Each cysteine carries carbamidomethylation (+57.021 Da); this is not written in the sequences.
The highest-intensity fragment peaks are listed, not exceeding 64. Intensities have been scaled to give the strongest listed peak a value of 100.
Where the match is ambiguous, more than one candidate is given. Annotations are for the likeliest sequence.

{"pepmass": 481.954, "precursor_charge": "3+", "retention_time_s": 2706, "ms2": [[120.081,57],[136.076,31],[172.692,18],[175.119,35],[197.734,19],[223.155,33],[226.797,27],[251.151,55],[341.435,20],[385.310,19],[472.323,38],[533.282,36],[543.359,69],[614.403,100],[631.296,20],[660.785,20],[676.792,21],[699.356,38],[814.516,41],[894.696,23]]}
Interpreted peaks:
ion	m/z
y1	175.119
y4	472.323
y5	543.359
y6	614.403
y8	814.516
b2	251.151
b5	533.282
b7-18	699.356
a2	223.155
Candidate sequences: {"HIPNAPSLAAALIR": 0.99}
Mods: none
Molecular formula: C65H110N20O17
Calculated monoisotopic mass: 1442.8358 Da
Matched intensity: 62%
Cleavages seen: 7 of 13
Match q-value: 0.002
Protein's organism: Olea europaea
Measured neutral mass: 1442.840 Da
Order not fixed by the main ion series: H1-I2, P3-A5, S7-L8, A11-I13

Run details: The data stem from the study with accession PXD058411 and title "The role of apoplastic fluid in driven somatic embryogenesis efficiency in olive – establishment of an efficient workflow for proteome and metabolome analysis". Material from Olea europaea subsp. europaea was analysed. Protein digestion was performed with trypsin. The spectra were recorded on Orbitrap Exploris 240.